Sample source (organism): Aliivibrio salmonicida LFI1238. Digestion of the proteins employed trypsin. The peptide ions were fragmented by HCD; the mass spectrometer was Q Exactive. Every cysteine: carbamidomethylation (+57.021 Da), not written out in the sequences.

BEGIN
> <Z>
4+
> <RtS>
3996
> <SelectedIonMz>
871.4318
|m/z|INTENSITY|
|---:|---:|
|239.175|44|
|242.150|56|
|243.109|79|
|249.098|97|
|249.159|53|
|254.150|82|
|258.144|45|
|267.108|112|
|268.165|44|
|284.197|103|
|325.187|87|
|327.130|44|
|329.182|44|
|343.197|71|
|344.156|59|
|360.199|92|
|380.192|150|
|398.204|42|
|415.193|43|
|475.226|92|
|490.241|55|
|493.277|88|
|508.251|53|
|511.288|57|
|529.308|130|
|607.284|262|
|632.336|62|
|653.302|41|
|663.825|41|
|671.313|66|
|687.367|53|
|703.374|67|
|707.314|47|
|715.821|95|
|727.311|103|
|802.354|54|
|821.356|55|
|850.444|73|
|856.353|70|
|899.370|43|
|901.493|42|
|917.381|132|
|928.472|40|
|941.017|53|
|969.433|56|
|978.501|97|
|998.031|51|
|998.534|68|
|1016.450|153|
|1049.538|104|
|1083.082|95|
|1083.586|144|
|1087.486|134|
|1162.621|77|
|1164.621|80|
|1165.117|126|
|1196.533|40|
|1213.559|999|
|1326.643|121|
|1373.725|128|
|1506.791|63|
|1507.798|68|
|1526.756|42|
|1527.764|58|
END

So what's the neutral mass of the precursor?
From (m/z − 1.00728) × 4 we get 3481.698 Da.

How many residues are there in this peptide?
31 residues in total.

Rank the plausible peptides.
EHIQYMDVATNQVVSVAASLIPFLEHDDANR - 0.99

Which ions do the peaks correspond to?
242.150 = internal IQ; 243.109 = y6+++; 249.098 = b2-H2O; 258.144 = internal SVA; 267.108 = b2; 329.182 = internal SVAA; 343.197 = internal AASL; 344.156 = internal TNQ; 360.199 = y3; 380.192 = b3; 415.193 = internal ATNQ; 475.226 = y4; 490.241 = b4-H2O; 508.251 = b4; 607.284 = y10++; 653.302 = b5-H2O; 663.825 = y11++; 671.313 = b5; 707.314 = b12-NH3++; 715.821 = b12++; 727.311 = y6; 802.354 = b6; 856.353 = y7; 899.370 = b7-H2O; 917.381 = b7; 969.433 = y8; 1016.450 = b8; 1087.486 = b9; 1196.533 = y10-NH3; 1213.559 = y10; 1326.643 = y11; 1526.756 = y13; 1527.764 = y13 iso1
Probably co-isolated: VALYGIDFLITDKLAQFASLQER (3+), giving 284.197 = b3; 632.336 = y5; 703.374 = y6; 850.444 = y7; 978.501 = y8; 1049.538 = y9; 1162.621 = y10; 1506.791 = y13